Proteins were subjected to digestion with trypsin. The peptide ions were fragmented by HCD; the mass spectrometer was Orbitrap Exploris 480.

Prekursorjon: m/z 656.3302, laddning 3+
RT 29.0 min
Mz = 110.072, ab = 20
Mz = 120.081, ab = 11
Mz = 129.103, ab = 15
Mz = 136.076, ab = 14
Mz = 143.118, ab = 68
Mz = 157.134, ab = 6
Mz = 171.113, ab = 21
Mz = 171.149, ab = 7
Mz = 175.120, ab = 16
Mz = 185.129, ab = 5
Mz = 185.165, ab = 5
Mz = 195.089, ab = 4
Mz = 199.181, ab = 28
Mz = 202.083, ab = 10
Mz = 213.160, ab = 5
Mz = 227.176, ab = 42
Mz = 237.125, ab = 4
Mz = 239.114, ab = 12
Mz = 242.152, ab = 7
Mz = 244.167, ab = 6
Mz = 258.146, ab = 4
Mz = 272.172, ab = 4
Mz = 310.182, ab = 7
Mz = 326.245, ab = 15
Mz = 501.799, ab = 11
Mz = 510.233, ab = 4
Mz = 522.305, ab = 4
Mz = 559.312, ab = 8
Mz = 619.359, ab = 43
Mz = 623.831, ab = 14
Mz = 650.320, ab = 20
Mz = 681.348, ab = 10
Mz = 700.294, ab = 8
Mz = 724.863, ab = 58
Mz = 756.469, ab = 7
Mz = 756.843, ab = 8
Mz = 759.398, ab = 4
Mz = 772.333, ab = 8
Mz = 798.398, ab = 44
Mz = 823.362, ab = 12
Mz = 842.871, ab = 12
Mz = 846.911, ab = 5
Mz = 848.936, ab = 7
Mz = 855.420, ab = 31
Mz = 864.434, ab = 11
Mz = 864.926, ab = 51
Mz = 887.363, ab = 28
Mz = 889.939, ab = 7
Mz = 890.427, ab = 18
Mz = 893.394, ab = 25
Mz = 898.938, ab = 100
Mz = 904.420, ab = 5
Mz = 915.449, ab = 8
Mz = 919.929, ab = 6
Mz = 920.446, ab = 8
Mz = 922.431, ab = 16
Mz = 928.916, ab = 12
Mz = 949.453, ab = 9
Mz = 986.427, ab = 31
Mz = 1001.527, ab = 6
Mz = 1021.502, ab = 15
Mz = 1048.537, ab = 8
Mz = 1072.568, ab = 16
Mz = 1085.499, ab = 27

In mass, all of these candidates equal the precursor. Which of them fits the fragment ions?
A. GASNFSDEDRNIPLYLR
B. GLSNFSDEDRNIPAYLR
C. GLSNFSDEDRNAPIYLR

B, i.e. GLSNFSDEDRNIPAYLR. b and y ions matched to peaks: 1 for A, 14 for B and 11 for C.

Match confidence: high, 99%
Fragment annotation: 175.120: y1, 522.305: y4, 619.359: y5, 310.182: y5(2+), 501.799: y8(2+), 559.312: y9(2+), 623.831: y10(2+), 681.348: y11(2+), 724.863: y12(2+), 798.398: y13(2+), 855.420: y14(2+), 898.938: y15(2+), 171.113: b2, 258.146: b3, 846.911: y14-17(2+), 890.427: y15-17(2+), 143.118: a2, 650.320: p-18(3+), 202.083: int SN, 120.081: imm F, 136.076: imm Y